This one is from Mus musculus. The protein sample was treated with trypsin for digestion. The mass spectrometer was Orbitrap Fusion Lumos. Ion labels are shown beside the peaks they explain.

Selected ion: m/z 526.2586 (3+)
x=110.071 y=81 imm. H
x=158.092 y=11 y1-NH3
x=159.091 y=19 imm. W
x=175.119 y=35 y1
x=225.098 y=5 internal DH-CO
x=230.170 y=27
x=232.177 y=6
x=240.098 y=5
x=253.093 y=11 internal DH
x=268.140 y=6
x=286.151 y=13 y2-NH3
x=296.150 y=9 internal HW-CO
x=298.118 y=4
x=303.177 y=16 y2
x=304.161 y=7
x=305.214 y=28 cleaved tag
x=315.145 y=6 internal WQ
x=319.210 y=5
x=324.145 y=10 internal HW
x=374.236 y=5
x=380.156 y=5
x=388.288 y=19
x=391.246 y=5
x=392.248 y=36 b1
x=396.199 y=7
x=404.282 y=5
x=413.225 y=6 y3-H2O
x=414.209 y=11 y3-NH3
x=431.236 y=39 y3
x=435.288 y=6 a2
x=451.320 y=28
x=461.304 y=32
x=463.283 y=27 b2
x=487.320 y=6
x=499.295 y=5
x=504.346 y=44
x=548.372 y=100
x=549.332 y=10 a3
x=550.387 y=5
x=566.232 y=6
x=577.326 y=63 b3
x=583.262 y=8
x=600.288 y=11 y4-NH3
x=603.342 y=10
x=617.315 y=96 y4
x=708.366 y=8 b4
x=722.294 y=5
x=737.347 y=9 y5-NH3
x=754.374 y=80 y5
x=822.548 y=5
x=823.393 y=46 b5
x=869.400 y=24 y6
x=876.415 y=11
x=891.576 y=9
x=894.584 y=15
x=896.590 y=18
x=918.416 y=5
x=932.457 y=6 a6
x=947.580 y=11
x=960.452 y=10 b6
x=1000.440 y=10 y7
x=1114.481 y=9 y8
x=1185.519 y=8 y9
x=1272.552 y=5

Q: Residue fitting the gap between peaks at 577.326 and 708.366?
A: Measured gap 131.040 versus residue mass 131.040: a match to methionine (M).

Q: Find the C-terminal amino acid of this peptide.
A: Arginine [R].

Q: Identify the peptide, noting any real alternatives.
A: [TMTpro]-SANMDHWQQR, probability 99%